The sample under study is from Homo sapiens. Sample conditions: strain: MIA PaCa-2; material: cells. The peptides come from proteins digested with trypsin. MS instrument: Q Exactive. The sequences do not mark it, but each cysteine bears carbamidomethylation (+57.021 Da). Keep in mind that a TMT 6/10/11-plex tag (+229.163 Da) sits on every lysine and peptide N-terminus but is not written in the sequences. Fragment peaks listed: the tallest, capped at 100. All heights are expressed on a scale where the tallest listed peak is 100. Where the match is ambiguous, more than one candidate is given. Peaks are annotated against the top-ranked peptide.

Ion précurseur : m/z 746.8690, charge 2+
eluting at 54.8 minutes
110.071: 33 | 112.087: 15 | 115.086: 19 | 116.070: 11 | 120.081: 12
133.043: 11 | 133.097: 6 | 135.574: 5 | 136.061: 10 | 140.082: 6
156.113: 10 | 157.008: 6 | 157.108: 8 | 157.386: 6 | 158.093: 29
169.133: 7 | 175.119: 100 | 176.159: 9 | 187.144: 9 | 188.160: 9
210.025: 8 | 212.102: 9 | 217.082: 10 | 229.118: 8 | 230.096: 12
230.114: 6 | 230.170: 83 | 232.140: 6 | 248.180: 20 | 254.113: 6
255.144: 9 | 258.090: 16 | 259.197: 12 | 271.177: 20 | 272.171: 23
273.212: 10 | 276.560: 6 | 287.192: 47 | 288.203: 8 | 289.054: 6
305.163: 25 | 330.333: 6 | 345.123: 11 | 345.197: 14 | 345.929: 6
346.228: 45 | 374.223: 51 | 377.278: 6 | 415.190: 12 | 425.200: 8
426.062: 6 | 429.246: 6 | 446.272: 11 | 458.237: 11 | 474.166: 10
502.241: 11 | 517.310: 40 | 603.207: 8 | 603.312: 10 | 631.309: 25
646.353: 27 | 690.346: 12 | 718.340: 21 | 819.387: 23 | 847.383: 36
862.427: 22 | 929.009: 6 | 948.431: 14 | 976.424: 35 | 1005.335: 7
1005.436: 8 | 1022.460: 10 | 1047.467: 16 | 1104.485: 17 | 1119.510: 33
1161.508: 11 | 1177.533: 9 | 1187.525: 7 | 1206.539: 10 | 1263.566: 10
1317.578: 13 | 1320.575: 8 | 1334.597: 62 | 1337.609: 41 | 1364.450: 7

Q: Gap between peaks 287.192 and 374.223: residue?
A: The difference is 87.031, which corresponds to serine (S), residue mass 87.032.

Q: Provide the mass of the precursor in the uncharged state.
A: By the relation M = (m/z − 1.00728) × 2, M is 1491.723 Da.

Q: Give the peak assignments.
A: [(175.119, "y1 +R"), (288.203, "y2 +L"), (446.272, "y4 +GT"), (517.310, "y5 +A"), (646.353, "y6 +E"), (862.427, "y8 +SE"), (1022.460, "y9 +C"), (1119.510, "y10 +P"), (1206.539, "y11 +S"), (287.192, "b1 +G"), (374.223, "b2 +S"), (631.309, "b4 +PC"), (718.340, "b5 +S"), (847.383, "b6 +E"), (976.424, "b7 +E"), (1047.467, "b8 +A"), (1104.485, "b9 +G"), (157.108, "y1-H2O"), (158.093, "y1-NH3"), (271.177, "y2-NH3"), (429.246, "y4-NH3"), (1005.436, "y9-NH3"), (1187.525, "b10-H2O"), (259.197, "a1"), (346.228, "a2"), (603.312, "a4"), (690.346, "a5"), (819.387, "a6"), (948.431, "a7"), (212.102, "internal AGT-H2O"), (217.082, "internal SE"), (230.096, "internal PC-CO"), (230.114, "internal AGT"), (258.090, "internal PC"), (345.123, "internal SPC"), (474.166, "internal PCSE"), (603.207, "internal PCSEE"), (112.087, "imm. R-NH3"), (133.043, "imm. C(cam)"), (230.170, "intact tag")]

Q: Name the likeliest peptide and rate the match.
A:
1. GSPCSEEAGTLR [99%]

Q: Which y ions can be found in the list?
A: y1, y2, y4, y5, y6, y8, y9, y10 and y11.

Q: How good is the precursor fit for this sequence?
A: Calc. m/z 746.8668, error +2.9 ppm.

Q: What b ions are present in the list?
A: b1, b2, b4, b5, b6, b7, b8 and b9.

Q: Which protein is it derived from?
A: Fanconi anemia group I protein (FANCI, Q9NVI1), residues 53 to 64.